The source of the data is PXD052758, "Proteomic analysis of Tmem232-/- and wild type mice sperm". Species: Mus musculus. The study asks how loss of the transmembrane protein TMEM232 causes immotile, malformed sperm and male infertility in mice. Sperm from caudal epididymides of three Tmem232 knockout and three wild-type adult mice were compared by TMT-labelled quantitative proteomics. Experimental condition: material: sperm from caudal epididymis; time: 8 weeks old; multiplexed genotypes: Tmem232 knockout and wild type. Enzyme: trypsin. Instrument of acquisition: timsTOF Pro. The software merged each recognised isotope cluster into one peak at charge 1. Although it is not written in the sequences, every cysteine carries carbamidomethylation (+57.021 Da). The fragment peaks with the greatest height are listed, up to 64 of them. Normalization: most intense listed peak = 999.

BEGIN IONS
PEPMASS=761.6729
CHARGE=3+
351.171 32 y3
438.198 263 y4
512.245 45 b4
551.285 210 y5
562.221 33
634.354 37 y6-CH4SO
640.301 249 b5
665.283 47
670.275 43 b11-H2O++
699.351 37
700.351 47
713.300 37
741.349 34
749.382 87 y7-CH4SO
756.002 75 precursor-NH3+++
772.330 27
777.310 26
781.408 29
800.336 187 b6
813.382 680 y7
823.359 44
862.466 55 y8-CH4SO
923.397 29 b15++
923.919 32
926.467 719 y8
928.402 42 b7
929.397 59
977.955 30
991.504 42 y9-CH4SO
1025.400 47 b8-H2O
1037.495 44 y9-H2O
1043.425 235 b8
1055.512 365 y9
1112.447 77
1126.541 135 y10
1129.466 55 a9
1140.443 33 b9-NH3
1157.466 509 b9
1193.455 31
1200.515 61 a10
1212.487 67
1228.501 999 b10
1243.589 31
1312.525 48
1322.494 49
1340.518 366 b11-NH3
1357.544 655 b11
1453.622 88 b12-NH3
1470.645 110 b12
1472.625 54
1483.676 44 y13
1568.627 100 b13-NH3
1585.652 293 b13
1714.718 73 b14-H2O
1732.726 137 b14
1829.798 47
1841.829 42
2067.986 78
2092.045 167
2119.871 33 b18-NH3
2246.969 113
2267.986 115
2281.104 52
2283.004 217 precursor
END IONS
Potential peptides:
- RPEEQCQDNAELDFISGM[Oxidation]K 99%
Formula: C93H147N27O36S2 | Monoisotopic mass: 2281.9943 Da | Precursor mass error: +1.1 ppm | Explained intensity: 84% | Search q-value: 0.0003 | Species: Mus musculus | Order not fixed by the main ion series: R1-E4, G17-K19